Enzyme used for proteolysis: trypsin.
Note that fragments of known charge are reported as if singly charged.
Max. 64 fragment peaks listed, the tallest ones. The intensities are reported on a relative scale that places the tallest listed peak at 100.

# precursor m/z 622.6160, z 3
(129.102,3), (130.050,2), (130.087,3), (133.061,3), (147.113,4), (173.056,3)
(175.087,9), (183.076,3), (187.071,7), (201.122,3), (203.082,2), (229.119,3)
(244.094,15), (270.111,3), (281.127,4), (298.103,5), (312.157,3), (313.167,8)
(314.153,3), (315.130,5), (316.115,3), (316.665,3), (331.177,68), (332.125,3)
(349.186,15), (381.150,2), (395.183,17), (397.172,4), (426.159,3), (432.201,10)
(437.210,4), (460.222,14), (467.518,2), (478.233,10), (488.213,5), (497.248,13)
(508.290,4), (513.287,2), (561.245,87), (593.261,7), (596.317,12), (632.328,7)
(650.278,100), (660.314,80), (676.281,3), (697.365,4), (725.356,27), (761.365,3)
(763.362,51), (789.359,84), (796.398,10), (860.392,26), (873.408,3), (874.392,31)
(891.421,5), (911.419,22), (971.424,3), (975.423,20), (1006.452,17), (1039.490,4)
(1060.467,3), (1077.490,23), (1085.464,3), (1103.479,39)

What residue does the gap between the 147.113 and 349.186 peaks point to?
The gap comes to 202.073. The residue that fits is tryptophan (W) with oxidation, residue mass 202.074.

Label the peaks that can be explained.
147.11 y_1, 349.19 y_2, 478.23 y_3, 593.26 y_4, 650.28 y_5, 763.36 y_6, 891.42 y_7, 1006.45 y_8, 1077.49 y_9, 432.20 b_4, 561.25 b_5, 281.13 b_5++, 660.31 b_6, 789.36 b_7, 395.18 b_7++, 860.39 b_8, 975.42 b_9, 488.21 b_9++, 1103.48 b_10, 129.10 y_1-H2O, 130.09 y_1-NH3, 331.18 y_2-H2O, 460.22 y_3-H2O, 873.41 y_7-H2O, 874.39 y_7-NH3, 437.21 y_7-H2O++, 1060.47 y_9-NH3, 497.25 b_5-CH4SO, 596.32 b_6-CH4SO, 725.36 b_7-CH4SO, 796.40 b_8-CH4SO, 911.42 b_9-CH4SO, 1085.46 b_10-H2O, 761.37 a_7, 173.06 int GD, 187.07 int AD, 201.12 int EV-CO, 229.12 int EV, 244.09 int DQ, 298.10 int EAD-H2O, 315.13 int ADQ, 316.12 int EAD, 332.13 int EW(ox)

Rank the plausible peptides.
RM(ox)GAEVEADQLGDEW(ox)K
Probability correct: 90%

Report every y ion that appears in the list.
y1, y2, y3, y4, y5, y6, y7, y8 and y9.

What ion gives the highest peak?
m/z 650.278 corresponds to y_5, i.e. the last 5 residues (GDEWK), charge 1+.

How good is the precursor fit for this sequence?
The calculated m/z is 622.6160, so the error is 0.0 ppm.